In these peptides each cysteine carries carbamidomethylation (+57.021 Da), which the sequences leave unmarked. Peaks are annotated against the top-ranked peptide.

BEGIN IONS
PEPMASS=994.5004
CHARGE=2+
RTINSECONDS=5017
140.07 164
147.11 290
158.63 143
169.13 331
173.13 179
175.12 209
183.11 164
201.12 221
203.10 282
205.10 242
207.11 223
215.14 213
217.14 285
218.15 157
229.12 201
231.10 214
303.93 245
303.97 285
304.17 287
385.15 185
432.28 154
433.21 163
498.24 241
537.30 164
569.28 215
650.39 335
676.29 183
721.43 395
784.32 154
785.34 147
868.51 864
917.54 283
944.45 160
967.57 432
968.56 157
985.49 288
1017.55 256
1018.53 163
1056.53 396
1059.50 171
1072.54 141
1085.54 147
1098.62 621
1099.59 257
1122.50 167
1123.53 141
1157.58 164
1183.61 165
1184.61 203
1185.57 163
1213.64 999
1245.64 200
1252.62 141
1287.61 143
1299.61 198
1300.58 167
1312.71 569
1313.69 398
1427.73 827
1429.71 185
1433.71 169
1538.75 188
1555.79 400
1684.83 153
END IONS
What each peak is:
* 1213.64 = y10
* 868.51 = y7
* 1427.73 = y12
* 1098.62 = y9
* 1312.71 = y11
* 967.57 = y8
* 1555.79 = y13
* 721.43 = y6
* 650.39 = y5
* 147.11 = y1
* 985.49 = parent-H2O++
* 304.17 = b3
* 205.10 = b2
* 201.12 = internal VE-CO
* 229.12 = internal VE
* 1538.75 = y13-NH3
* 676.29 = b6
* 433.21 = b4
* 1684.83 = y14
ID: FGVEQDVDMVFASFIRK [99%]
Formula: C91H138N22O26S
Precursor mass error: -0.5 ppm
Matched intensity: 46%
Cleavages seen: 12 of 16
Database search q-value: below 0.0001
Source protein: Pyruvate kinase PKM (Pkm, P52480)
Location: 231-247
Species: Mus musculus
Measured neutral mass: 1986.986 Da

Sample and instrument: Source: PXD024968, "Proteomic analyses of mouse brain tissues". The sample was prepared from Mus musculus. Cleavage enzyme: trypsin. Instrument: Q Exactive HF; fragmentation: HCD.